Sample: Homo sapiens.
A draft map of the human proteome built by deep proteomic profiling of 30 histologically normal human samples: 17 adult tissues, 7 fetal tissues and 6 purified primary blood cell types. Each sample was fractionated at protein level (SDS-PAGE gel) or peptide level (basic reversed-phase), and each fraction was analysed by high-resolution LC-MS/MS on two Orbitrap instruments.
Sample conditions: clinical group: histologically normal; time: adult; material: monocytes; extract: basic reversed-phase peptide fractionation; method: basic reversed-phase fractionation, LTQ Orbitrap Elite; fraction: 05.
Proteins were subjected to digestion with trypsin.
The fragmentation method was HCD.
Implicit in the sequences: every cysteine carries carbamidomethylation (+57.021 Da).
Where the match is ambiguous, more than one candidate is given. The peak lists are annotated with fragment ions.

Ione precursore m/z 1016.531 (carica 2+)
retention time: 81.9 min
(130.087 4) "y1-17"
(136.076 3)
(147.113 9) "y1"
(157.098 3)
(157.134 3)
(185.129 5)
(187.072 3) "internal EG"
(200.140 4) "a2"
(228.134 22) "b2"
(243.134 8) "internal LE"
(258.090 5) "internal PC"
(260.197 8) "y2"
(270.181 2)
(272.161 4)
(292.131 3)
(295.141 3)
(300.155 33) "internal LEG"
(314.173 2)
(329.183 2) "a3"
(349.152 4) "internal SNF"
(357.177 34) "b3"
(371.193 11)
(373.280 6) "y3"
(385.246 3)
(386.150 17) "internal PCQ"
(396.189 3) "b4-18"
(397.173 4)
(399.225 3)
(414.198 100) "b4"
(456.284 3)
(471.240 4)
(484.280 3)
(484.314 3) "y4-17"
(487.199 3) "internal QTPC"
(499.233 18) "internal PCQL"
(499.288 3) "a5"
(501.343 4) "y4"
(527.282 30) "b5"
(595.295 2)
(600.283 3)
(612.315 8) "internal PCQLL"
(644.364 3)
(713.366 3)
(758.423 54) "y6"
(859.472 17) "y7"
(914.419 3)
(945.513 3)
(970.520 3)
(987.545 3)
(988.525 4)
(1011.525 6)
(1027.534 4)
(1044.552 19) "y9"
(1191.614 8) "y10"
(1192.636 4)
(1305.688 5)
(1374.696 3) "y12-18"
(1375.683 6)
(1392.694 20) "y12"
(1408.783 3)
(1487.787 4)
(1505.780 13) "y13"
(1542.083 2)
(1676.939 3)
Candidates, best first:
* (+43.01)-ALEGIISNFGQTPCQLLK	99%
Mods: carbamylation on the N-terminus; Chemical formula: C89H146N24O28S; Bond coverage: 13 of 17; Protein match: Neurobeachin-like protein 2 (NBEAL2, Q6ZNJ1); Protein's organism: Homo sapiens; Neutral mass: 2031.047 Da; Order taken from the database: A1-L2, S7-N8, G10-Q11, P13-C14